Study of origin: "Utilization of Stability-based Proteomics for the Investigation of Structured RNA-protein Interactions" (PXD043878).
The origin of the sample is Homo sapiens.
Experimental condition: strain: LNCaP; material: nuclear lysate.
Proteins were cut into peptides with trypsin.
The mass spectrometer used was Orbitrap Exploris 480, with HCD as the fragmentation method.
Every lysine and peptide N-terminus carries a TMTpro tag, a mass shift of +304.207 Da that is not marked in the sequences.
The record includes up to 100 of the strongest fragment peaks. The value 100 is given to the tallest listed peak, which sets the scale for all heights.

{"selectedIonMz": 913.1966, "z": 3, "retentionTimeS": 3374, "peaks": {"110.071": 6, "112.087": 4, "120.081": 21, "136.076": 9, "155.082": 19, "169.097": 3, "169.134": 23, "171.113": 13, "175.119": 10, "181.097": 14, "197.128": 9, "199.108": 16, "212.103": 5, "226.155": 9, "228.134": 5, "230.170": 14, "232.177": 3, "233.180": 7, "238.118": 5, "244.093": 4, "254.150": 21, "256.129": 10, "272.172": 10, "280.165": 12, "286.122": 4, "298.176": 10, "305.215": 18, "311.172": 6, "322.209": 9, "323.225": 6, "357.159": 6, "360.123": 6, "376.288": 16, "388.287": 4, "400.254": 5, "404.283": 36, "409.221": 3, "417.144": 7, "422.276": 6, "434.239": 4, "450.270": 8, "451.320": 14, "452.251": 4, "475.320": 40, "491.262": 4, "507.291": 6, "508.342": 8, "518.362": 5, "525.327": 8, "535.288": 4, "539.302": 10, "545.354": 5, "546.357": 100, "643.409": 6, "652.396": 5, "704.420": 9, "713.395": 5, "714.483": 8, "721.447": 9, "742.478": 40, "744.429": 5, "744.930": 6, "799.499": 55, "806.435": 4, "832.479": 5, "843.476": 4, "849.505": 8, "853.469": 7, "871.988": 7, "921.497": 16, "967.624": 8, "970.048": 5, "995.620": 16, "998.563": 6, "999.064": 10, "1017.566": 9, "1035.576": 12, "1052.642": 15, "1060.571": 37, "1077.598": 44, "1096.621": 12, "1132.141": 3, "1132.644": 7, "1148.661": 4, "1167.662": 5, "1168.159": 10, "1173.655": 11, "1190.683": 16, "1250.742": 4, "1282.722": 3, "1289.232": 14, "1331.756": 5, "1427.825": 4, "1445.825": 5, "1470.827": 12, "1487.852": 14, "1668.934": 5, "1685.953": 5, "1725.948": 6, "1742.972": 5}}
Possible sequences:
- VAAPVGPVGPTPTVLPMGAPVPRPR	0.99
Chemical formula: C119[13C]7H210N32[15N]2O31S
Calculated monoisotopic mass: 2736.5798 Da
Precursor mass error: -4.3 ppm
Share of listed intensity explained: 77%
Protein match: Splicing factor 3B subunit 2 (SF3B2, Q13435)
Order not fixed by the main ion series: P7-V8, P10-T11, P12-V14, P16-M17, G18-A19, P20-V21, P22-R23
Fragment assignments: {"b3": 546.357, "b6": 799.499, "y10": 1077.598, "b2": 475.320, "b5": 742.478, "y10-NH3": 1060.571, "b1": 404.283, "internal PV-CO": 169.134, "internal PVG": 254.150, "internal GP": 155.082, "tag ion": 305.215, "a1": 376.288, "b8": 995.620, "internal PT": 199.108, "y11": 1190.683, "b9": 1052.642, "y14": 1487.852, "internal PT-H2O": 181.097, "internal PT-CO": 171.113, "y14-NH3": 1470.827, "internal PTV-H2O": 280.165, "y22++": 1096.621, "y11-NH3": 1173.655, "internal GPT": 256.129, "y24++ M+1": 1168.159, "y1": 175.119, "y20++ M+1": 999.064, "y2": 272.172, "y10++": 539.302, "internal PTV": 298.176, "y6": 721.447, "internal PV": 197.128, "y6-NH3": 704.420, "a8": 967.624, "a5": 714.483, "y4": 525.327, "internal PVGPV": 450.270, "y8": 849.505, "y23++ M+1": 1132.644, "y17++": 871.988, "internal PMGA": 357.159, "y20++": 998.563, "internal GPVG": 311.172, "y14++ M+1": 744.930, "internal PVGPVG": 507.291, "y17-NH3": 1725.948, "b4": 643.409, "y16": 1685.953, "y17": 1742.972, "y8-NH3": 832.479, "y14++": 744.429, "y19++": 970.048, "y24++": 1167.662, "y16-NH3": 1668.934, "a3": 518.362, "internal GPT-H2O": 238.118, "y16++": 843.476, "internal PVGPT": 452.251, "internal PMG": 286.122, "b11": 1250.742, "imm(R-NH3)": 112.087, "y23++": 1132.141, "internal AP": 169.097}